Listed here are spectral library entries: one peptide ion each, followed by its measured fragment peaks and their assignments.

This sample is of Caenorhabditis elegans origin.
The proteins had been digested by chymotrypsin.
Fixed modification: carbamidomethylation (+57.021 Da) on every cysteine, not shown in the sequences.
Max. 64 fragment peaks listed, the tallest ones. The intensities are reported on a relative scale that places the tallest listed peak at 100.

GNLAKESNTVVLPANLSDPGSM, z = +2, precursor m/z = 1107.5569
1226.676 = 22 <b12> | 1208.666 = 6 <b12-H2O> | 1127.605 = 5 | 1113.592 = 18 <b11>
1101.529 = 4 <y11> | 1096.564 = 10 <b11-NH3> | 1095.582 = 6 <b11-H2O> | 1014.522 = 15 <b10>
996.511 = 12 <b10-H2O> | 988.442 = 21 <y10> | 986.530 = 4 <a10> | 979.489 = 5
969.506 = 4 | 915.456 = 5 <b9> | 897.441 = 5 <b9-H2O> | 871.492 = 4
853.478 = 4 | 839.389 = 5 | 814.407 = 8 <b8> | 758.405 = 6
752.360 = 5 | 726.419 = 4 | 711.368 = 18 | 700.364 = 5 <b7>
693.359 = 4 | 659.338 = 6 | 641.325 = 5 | 613.332 = 20 <b6>
598.285 = 60 <internal PANLSD> | 597.371 = 6 | 595.322 = 6 <b6-H2O> | 583.356 = 6
580.274 = 18 | 563.247 = 6 | 513.233 = 5 | 509.308 = 4
506.193 = 8 <y5> | 484.289 = 7 <b5> | 483.257 = 11 <internal PANLS> | 481.315 = 6
470.170 = 4 | 465.247 = 4 | 430.193 = 5 <internal NLSD> | 396.225 = 24 <internal LPAN>
391.165 = 100 <y4> | 379.199 = 4 | 373.155 = 20 <y4-H2O> | 368.230 = 15
357.141 = 7 <internal SDPG> | 356.193 = 15 <b4> | 311.172 = 5 | 297.157 = 4
294.112 = 6 <y3> | 285.156 = 18 <b3> | 283.140 = 44 <internal PAN> | 276.101 = 6 <y3-H2O>
242.114 = 27 <internal PGS> | 237.091 = 12 <y2> | 228.134 = 8 <internal NL> | 224.103 = 5 <internal PGS-H2O>
219.080 = 7 <y2-H2O> | 200.140 = 10 <internal AK> | 172.072 = 6 <b2> | 169.097 = 7 <internal PA>
Estimated confidence: very strong, 99%

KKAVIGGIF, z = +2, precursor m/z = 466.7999
838.395 = 6 | 767.515 = 22 <b8> | 749.502 = 3 <b8-H2O> | 739.520 = 28 <a8>
723.369 = 6 | 722.494 = 4 | 654.431 = 67 <b7> | 653.399 = 6
639.420 = 4 | 636.419 = 4 <b7-H2O> | 626.436 = 9 <a7> | 625.441 = 9
608.450 = 4 | 597.409 = 9 <b6> | 595.272 = 4 | 580.456 = 5
558.288 = 4 | 555.362 = 7 | 541.346 = 14 | 540.387 = 11 <b5>
526.336 = 8 | 512.392 = 4 <a5> | 495.366 = 6 | 484.325 = 12
443.261 = 3 | 442.279 = 3 | 440.287 = 3 | 437.172 = 6
430.194 = 6 | 427.304 = 11 <b4> | 412.293 = 5 <internal KAVI> | 412.184 = 5
409.209 = 5 | 399.308 = 4 <a4> | 398.241 = 6 | 371.241 = 5
341.219 = 5 <internal AVIG> | 337.152 = 3 | 328.235 = 5 <b3> | 299.208 = 4 <b6(2+)>
284.197 = 3 <internal AVI> | 279.171 = 9 <y2> | 267.134 = 7 | 257.198 = 11 <b2>
244.130 = 5 | 240.135 = 4 | 235.108 = 4 | 228.135 = 10 <internal IGG>
226.119 = 4 | 205.097 = 7 | 200.140 = 5 <internal KA> | 199.181 = 26
197.165 = 5 | 185.165 = 5 | 177.103 = 26 | 173.129 = 5
171.113 = 10 <internal AV> | 166.087 = 100 <y1> | 149.060 = 3 | 143.118 = 10 <internal AV-CO>
129.102 = 26 | 120.081 = 88 <imm(F)> | 110.071 = 3 | 101.071 = 7
Estimated confidence: very strong, 99%

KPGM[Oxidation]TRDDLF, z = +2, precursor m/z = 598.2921
1177.570 = 5 | 1160.543 = 2 | 1131.581 = 30 | 1113.571 = 10
1096.545 = 3 | 1067.484 = 42 <y9> | 1052.460 = 1 | 1049.472 = 2 <y9-H2O>
1048.511 = 4 | 1031.482 = 1 | 1030.500 = 3 <b9> | 1013.472 = 2 <b9-NH3>
1003.486 = 100 <y9-CH4SO> | 985.475 = 3 | 976.461 = 2 | 970.430 = 16 <y8>
966.503 = 4 <b9-CH4SO> | 959.456 = 1 | 952.418 = 1 <y8-H2O> | 920.415 = 2
917.417 = 15 <b8> | 913.410 = 3 <y7> | 906.433 = 33 <y8-CH4SO> | 902.404 = 3
900.388 = 2 <b8-NH3> | 899.406 = 2 <b8-H2O> | 879.408 = 1 | 874.410 = 2
856.415 = 3 | 853.418 = 10 <b8-CH4SO> | 849.411 = 6 <y7-CH4SO> | 838.405 = 5
836.391 = 2 | 835.408 = 2 | 805.352 = 1 | 789.321 = 21
774.343 = 4 | 766.374 = 6 <y6> | 749.348 = 2 <y6-NH3> | 741.353 = 1
738.388 = 1 <b7-CH4SO> | 725.322 = 19 | 708.296 = 1 | 692.269 = 3
674.293 = 1 <internal PGM[Oxidation]TRD> | 665.326 = 8 <y5> | 628.269 = 3 | 610.296 = 2
495.269 = 1 | 492.760 = 3 | 405.709 = 2 | 401.698 = 2 <b7(2+)>
279.171 = 2 <y2> | 265.166 = 1 <b3-H2O> | 248.140 = 2 | 226.155 = 8 <b2>
209.129 = 6 <b2-NH3> | 208.145 = 2 <b2-H2O> | 181.134 = 1 | 166.086 = 9 <y1>
165.139 = 2 | 155.082 = 2 | 129.103 = 13 | 120.081 = 4 <imm(F)>
Estimated confidence: very strong, 99%